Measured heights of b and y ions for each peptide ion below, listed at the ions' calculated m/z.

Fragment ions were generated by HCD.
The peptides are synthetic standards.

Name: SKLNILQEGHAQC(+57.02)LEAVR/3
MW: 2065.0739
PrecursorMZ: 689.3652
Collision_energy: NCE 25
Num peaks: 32
175.12 4 y1
216.13 26 b2
294.18 1 y5^2+
329.22 11 b3
345.22 3 y3
443.26 3 b4
474.27 4 y4
542.27 5 y9^2+
556.35 8 b5
560.81 11 b10^2+
570.78 13 y10^2+
587.35 1 y5
596.33 6 b11^2+
635.30 8 y11^2+
660.36 15 b12^2+
669.43 4 b6
699.33 13 y12^2+
740.37 3 b13^2+
747.38 11 y6
755.88 55 y13^2+
812.42 25 y14^2+
861.44 7 b15^2+
869.44 64 y15^2+
875.44 11 y7
896.95 1 b16^2+
925.98 100 y16^2+
946.48 14 y8
946.49 14 b17^2+
983.55 4 b9
1140.56 3 y10
1269.60 2 y11
1397.66 2 y12

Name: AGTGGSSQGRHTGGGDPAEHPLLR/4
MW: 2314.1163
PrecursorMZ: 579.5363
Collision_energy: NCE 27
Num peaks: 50
129.07 2 b2
175.12 2 y1
230.11 5 b3
249.67 4 y4^2+
287.14 1 b4
288.20 1 y2
318.20 7 y5^2+
344.16 1 b5
382.72 2 y6^2+
401.29 1 y3
418.24 1 y7^2+
431.19 1 b6
440.56 1 y13^3+
466.77 100 y8^2+
486.25 1 y14^3+
494.22 1 b17^3+
498.34 32 y4
498.73 2 b11^2+
538.28 1 y15^3+
549.26 5 b12^2+
557.29 7 y16^3+
560.92 1 b19^3+
581.30 2 y11^2+
599.97 3 y17^3+
606.28 1 b14^2+
606.60 9 b20^3+
609.81 6 y12^2+
628.99 8 y18^3+
635.40 6 y5
646.28 1 b8
658.00 7 y19^3+
660.34 4 y13^2+
676.65 1 b22^3+
677.00 14 y20^3+
692.30 66 b16^2+
696.01 27 y21^3+
714.34 1 b23^3+
728.87 1 y14^2+
729.69 6 y22^3+
740.83 1 b17^2+
748.70 3 y23^3+
764.44 3 y6
776.35 3 b18^2+
835.48 1 y7
840.87 12 b19^2+
859.40 1 b10
899.46 1 y17^2+
909.40 1 b20^2+
932.53 2 y8
996.46 1 b11

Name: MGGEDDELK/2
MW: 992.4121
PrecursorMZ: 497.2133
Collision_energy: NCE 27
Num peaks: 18
147.11 4 y1
189.07 15 b2
246.09 3 b3
260.20 7 y2
374.67 1 y6^2+
375.13 2 b4
389.24 2 y3
403.18 1 y7^2+
431.69 1 y8^2+
490.16 1 b5
504.27 4 y4
605.19 1 b6
619.29 9 y5
734.23 1 b7
748.34 4 y6
805.36 27 y7
847.31 1 b8
862.38 100 y8

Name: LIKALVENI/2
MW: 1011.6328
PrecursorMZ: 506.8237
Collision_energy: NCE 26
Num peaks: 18
132.10 40 y1
227.18 36 b2
246.14 60 y2
319.73 2 b6^2+
355.27 6 b3
375.19 17 y3
384.25 8 b7^2+
426.31 16 b4
441.28 17 b8^2+
474.26 11 y4
539.39 31 b5
587.34 2 y5
638.46 52 b6
658.38 4 y6
767.50 61 b7
786.47 100 y7
881.55 54 b8
899.56 15 y8

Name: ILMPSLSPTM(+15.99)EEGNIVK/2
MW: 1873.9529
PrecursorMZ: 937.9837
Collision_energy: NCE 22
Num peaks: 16
147.11 3 y1
227.18 18 b2
246.18 3 y2
358.22 4 b3
542.30 4 b5
655.38 4 b6
667.34 3 y12^2+
742.42 6 b7
759.38 100 y14^2+
824.90 37 y15^2+
1133.55 20 y10
1220.58 18 y11
1333.67 4 y12
1420.70 3 y13
1517.75 14 y14
1648.79 2 y15